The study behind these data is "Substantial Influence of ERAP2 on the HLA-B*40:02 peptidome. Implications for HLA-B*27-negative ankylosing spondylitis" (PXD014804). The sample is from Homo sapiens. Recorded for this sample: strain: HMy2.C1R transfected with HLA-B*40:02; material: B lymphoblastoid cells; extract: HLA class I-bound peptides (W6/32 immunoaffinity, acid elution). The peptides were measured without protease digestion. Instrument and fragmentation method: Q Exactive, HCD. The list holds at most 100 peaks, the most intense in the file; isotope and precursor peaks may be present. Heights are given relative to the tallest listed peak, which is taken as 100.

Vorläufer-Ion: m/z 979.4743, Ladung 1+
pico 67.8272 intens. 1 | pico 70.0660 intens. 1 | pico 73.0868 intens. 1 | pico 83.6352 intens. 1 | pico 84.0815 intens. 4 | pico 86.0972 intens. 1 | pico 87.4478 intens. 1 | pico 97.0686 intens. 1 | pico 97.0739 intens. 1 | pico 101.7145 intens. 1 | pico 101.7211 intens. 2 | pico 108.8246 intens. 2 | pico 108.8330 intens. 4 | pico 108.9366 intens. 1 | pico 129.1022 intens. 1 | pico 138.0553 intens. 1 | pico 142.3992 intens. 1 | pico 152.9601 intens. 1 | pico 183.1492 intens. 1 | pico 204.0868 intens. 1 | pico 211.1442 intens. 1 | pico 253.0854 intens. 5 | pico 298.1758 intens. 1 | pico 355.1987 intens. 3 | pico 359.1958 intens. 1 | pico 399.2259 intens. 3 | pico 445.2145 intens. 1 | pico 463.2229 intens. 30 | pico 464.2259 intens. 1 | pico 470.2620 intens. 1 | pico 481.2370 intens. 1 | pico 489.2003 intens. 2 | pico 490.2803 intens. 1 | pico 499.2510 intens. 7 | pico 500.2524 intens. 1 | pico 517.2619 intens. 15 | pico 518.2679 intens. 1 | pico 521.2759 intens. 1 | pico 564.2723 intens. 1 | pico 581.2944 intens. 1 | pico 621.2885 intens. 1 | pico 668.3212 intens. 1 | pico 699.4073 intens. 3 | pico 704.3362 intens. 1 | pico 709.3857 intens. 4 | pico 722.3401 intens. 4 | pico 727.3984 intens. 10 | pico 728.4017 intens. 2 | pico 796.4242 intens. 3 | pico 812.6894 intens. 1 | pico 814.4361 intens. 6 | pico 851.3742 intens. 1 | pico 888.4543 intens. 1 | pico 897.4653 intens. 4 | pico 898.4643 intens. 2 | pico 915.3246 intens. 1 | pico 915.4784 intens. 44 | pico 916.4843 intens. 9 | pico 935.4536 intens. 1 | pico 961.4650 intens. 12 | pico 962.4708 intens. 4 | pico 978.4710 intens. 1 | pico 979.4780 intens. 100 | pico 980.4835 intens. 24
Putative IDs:
1) KETGTPISM(+15.99) - 99%
Formula: C40H70N10O16S; Monoisotopic mass: 978.4692 Da; Mass error: -2.2 ppm; Backbone bonds with an ion: 7 of 8; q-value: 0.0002; From protein: DNA polymerase alpha catalytic subunit (POLA1, P09884); Location: 402-410; Protein's organism: Homo sapiens; Observed mass: 978.467 Da; Order taken from the database: P6-I7
Ion assignments:
  70.0660 immonium P
  84.0815 immonium K-NH3
  86.0972 immonium L/I
  183.1492 int(PI-CO)
  211.1442 int(PI)
  253.0854 y2
  298.1758 int(PIS)
  359.1958 b3
  399.2259 y4-CH4SO
  445.2145 y4-H2O
  463.2229 y4
  464.2259 y4 iso1
  499.2510 b5-H2O
  500.2524 b5-H2O iso1
  517.2619 b5
  518.2679 b5 iso1
  564.2723 y5
  621.2885 y6
  699.4073 a7
  704.3362 y7-H2O
  709.3857 b7-H2O
  722.3401 y7
  727.3984 b7
  728.4017 b7 iso1
  796.4242 b8-H2O
  814.4361 b8
  851.3742 y8
  915.4784 parent-CH4SO
  916.4843 parent-CH4SO iso1
  961.4650 parent-H2O
  962.4708 parent-H2O iso1
  979.4780 parent
  980.4835 parent iso1